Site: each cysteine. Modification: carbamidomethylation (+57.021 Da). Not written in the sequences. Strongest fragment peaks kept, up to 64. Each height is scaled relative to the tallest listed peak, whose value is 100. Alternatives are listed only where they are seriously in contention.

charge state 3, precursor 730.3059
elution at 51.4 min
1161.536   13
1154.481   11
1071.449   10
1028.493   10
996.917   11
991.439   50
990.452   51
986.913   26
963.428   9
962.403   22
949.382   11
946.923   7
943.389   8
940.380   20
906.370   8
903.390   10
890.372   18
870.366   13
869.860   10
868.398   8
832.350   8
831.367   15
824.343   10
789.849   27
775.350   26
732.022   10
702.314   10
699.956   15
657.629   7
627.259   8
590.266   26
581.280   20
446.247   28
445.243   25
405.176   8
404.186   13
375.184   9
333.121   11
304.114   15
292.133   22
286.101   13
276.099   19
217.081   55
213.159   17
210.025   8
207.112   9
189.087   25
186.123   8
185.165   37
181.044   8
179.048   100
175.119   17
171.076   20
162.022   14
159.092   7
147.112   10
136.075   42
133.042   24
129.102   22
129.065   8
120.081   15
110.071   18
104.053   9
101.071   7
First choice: TDSFCPLHCPAHSHYSIC (very high)
Modifications: only the fixed ones
Formula: C93H133N27O29S3
Calculated monoisotopic mass: 2187.8925 Da
Mass error: +1.6 ppm
Matched intensity: 42%
From protein: IgGFc-binding protein (FCGBP, Q9Y6R7)
Residues: 5113-5130
Protein's organism: Homo sapiens
Order taken from the database: T1-D2, P6-C9, P10-A11, H12-H14, Y15-S16
Fragment assignments:
1161.536   13 ?
1154.481   11 ?
1071.449   10 y9
1028.493   10 ?
996.917   11 b17-18^2
991.439   50 ?
990.452   51 ?
986.913   26 y16^2
963.428   9 ?
962.403   22 ?
949.382   11 b16^2
946.923   7 ?
943.389   8 y15^2
940.380   20 b8-18
906.370   8 ?
903.390   10 y7
890.372   18 ?
870.366   13 y14^2+i
869.860   10 y14^2
868.398   8 ?
832.350   8 ?
831.367   15 ?
824.343   10 b14^2
789.849   27 y13^2
775.350   26 ?
732.022   10 ?
702.314   10 ?
699.956   15 ?
657.629   7 ?
627.259   8 ?
590.266   26 ?
581.280   20 ?
446.247   28 ?
445.243   25 ?
405.176   8 ?
404.186   13 ?
375.184   9 ?
333.121   11 ?
304.114   15 b3
292.133   22 y2
286.101   13 b3-18
276.099   19 ?
217.081   55 b2
213.159   17 ?
210.025   8 ?
207.112   9 ?
189.087   25 a2
186.123   8 ?
185.165   37 ?
181.044   8 ?
179.048   100 y1
175.119   17 ?
171.076   20 ?
162.022   14 ?
159.092   7 ?
147.112   10 ?
136.075   42 Imm-Y
133.042   24 Imm-C(cam)
129.102   22 ?
129.065   8 ?
120.081   15 Imm-F
110.071   18 Imm-H
104.053   9 ?
101.071   7 ?

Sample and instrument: In terms of species, the sample is from Homo sapiens. The sample: material: tracheal aspirate; clinical group: intubated premature infant with lung injury. Proteins were subjected to digestion with trypsin. Fragmentation: HCD; instrument: Q Exactive.